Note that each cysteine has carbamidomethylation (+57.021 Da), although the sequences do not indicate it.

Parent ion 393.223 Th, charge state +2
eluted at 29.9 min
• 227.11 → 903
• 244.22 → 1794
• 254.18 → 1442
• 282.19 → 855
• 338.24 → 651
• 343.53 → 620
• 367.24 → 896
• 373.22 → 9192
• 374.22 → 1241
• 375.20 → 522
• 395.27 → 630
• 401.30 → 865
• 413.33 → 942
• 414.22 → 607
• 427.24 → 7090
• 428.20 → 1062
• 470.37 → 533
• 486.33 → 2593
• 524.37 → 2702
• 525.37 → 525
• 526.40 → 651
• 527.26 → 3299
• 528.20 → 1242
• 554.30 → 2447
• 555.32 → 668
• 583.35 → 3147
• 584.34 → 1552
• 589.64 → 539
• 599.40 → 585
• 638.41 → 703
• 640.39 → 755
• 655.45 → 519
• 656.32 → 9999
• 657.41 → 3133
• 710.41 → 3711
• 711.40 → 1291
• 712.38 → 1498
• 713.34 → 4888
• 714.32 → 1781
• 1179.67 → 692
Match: EGILPEK
Estimated confidence: 98%
Next best: none in contention
Theoretical neutral mass: 784.4331 Da; Explained intensity: 42%; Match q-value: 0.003; Measured neutral mass: 784.431 Da
Fragment assignments: [(282.19, "b3-H2O"), (373.22, "y3"), (395.27, "b4-H2O"), (413.33, "b4"), (470.37, "z4"), (486.33, "y4"), (527.26, "c5"), (583.35, "z5"), (599.40, "y5"), (638.41, "y6-H2O"), (640.39, "z6"), (656.32, "c6 or y6")]

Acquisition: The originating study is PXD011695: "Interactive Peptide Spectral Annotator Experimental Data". Organisms in this study: Saccharomyces cerevisiae and Mus musculus. Conditions of this sample: method: EThcD fragmentation. Proteolytic enzyme: trypsin. Method used for fragmentation: EThcD. Fragments were measured at unit resolution, so match them within 0.5 m/z.